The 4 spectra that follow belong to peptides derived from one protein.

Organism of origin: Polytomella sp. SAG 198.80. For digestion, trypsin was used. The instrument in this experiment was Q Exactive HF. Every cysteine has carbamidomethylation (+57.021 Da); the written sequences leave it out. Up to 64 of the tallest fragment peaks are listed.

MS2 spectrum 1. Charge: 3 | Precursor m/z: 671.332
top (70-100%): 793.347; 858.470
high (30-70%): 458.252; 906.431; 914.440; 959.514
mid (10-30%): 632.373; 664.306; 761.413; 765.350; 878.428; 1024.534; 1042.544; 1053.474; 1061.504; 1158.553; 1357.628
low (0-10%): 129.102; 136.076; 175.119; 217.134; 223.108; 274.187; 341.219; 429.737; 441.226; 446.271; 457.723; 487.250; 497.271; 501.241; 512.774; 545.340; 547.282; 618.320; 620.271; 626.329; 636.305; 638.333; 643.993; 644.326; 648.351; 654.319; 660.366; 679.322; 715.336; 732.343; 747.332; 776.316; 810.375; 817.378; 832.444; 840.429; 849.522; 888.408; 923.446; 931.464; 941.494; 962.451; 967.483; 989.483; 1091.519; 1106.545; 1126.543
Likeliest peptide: NRETYEIM[+15.9949]TPESVGLTR [secure]
Identified fragments: 175.12 (y(1)); 446.27 (y(4)); 545.34 (y(5)); 632.37 (y(6)); 761.41 (y(7)); 858.47 (y(8)); 429.74 (y(8)++); 959.51 (y(9)); 1106.55 (y(10)); 501.24 (b(4)); 664.31 (b(5)); 793.35 (b(6)); 906.43 (b(7)); 1053.47 (b(8)); 776.32 (b(6)-NH3); 636.31 (a(5)); 765.35 (a(6)); 136.08 (Y immonium)

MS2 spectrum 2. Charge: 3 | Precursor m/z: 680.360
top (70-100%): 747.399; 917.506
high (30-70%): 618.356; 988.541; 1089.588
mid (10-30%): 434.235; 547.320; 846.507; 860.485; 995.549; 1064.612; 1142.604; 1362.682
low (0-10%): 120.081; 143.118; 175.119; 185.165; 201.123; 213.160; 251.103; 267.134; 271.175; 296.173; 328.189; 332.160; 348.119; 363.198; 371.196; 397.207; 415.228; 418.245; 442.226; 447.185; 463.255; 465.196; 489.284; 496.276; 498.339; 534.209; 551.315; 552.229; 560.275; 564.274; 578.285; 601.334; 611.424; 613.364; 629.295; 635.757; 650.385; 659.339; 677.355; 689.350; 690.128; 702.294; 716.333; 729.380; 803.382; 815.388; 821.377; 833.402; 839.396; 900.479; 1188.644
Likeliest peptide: LVDYSVSSVTAGIEALASTR [secure]
Identified fragments: 175.12 (y(1)); 363.20 (y(3)); 434.24 (y(4)); 547.32 (y(5)); 618.36 (y(6)); 747.40 (y(7)); 860.49 (y(8)); 917.51 (y(9)); 988.54 (y(10)); 1089.59 (y(11)); 213.16 (b(2)); 328.19 (b(3)); 578.29 (b(5)); 677.36 (b(6)); 601.33 (y(6)-NH3); 900.48 (y(9)-NH3); 560.28 (b(5)-H2O); 659.34 (b(6)-H2O); 833.40 (b(8)-H2O); 185.17 (a(2)); 201.12 (internal VT); 251.10 (internal YS); 465.20 (internal VDYS)

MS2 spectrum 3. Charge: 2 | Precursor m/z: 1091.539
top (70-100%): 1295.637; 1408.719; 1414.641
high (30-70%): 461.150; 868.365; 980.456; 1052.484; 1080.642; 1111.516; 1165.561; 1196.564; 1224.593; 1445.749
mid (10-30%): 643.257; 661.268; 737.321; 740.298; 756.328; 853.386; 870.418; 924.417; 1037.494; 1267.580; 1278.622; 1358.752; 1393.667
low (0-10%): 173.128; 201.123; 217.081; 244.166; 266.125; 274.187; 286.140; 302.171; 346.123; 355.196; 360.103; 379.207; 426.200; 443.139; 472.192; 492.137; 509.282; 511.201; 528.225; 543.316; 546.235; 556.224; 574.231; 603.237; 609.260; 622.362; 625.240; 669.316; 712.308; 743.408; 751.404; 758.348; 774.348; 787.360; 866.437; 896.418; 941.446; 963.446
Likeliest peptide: SITDEDILALMNDELHQPK [secure]
Identified fragments: 244.17 (y(2)); 509.28 (y(4)); 622.36 (y(5)); 751.40 (y(6)); 866.44 (y(7)); 1111.52 (y(9)); 1224.59 (y(10)); 1295.64 (y(11)); 1408.72 (y(12)); 201.12 (b(2)); 302.17 (b(3)); 546.24 (b(5)); 661.27 (b(6)); 774.35 (b(7)); 355.20 (y(3)-NH3); 963.45 (y(8)-NH3); 1278.62 (y(11)-NH3); 528.23 (b(5)-H2O); 643.26 (b(6)-H2O); 756.33 (b(7)-H2O); 1414.64 (b(13)-NH3); 173.13 (a(2)); 217.08 (internal TD); 266.13 (internal HQ); 346.12 (internal TDE); 360.10 (internal DED); 379.21 (internal LHQ); 461.15 (internal TDED)

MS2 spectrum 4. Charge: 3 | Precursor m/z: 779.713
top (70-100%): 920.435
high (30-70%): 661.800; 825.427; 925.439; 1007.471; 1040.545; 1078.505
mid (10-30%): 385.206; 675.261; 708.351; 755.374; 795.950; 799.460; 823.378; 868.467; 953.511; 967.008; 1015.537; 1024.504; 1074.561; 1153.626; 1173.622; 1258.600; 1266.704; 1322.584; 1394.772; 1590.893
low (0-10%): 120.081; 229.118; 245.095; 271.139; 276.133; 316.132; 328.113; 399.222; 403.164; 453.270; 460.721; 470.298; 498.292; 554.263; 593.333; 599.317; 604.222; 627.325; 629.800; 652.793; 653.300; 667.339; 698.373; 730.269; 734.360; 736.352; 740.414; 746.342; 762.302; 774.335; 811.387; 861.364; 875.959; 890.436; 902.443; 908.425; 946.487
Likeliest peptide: LGVDIIEAGFPM[+15.9949]ASPDDFEAVK [secure]
Identified fragments: 593.33 (y(5)); 708.35 (y(6)); 823.38 (y(7)); 920.44 (y(8)); 460.72 (y(8)++); 1007.47 (y(9)); 1078.51 (y(10)); 1322.58 (y(12)); 661.80 (y(12)++); 385.21 (b(4)); 498.29 (b(5)); 740.41 (b(7)); 868.47 (b(9)); 1015.54 (b(10)); 1258.60 (y(12)-CH4SO); 629.80 (y(12)-CH4SO++); 652.79 (y(12)-H2O++); 653.30 (y(12)-NH3++); 470.30 (a(5)); 229.12 (internal DI); 245.10 (internal PM[+15.9949]); 276.13 (internal AGF); 316.13 (internal PM[+15.9949]A); 328.11 (internal PDD); 403.16 (internal PM[+15.9949]AS); 604.22 (internal PDDFE); 675.26 (internal PDDFEA); 120.08 (F immonium)

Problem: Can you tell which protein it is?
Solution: 2-isopropylmalate synthase (PPAR00522_LOCUS18002, A0A7S0VD69, Polytomella parva).

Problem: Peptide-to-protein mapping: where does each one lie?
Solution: LGVDIIEAGFPMASPDDFEAVK (91-112), NRETYEIMTPESVGLTR (371-387), SITDEDILALMNDELHQPK (437-455), LVDYSVSSVTAGIEALASTR (514-533).

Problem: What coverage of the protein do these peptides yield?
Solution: 78 of its 606 residues (13%).